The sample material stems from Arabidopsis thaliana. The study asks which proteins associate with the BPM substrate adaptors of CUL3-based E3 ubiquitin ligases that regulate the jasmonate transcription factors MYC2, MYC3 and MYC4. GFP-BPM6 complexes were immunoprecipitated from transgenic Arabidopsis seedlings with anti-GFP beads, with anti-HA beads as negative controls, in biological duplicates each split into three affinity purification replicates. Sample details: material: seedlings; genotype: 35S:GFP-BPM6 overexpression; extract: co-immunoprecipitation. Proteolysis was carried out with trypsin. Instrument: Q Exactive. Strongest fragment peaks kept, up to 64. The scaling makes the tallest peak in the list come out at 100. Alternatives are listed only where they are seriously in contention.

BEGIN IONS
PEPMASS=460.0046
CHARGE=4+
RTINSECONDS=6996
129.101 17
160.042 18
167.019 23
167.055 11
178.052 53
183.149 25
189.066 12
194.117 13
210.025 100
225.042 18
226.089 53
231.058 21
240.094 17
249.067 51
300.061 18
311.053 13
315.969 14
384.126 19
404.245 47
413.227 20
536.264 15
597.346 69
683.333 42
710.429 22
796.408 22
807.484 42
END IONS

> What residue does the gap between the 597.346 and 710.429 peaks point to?
The difference is 113.083, which corresponds to leucine or isoleucine (L/I), residue mass 113.084.

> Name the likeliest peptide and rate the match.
{"MGHPIFLFSPLAIHTR": 0.99}

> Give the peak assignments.
189.066: b2
404.245: y7++
413.227: y3
536.264: b5
597.346: y5
683.333: b6
710.429: y6
807.484: y7

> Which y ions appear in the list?
y3, y5, y6 and y7.

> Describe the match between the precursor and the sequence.
Error in ppm: +1.3 (calculated m/z 460.0040).

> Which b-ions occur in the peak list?
b2, b5 and b6.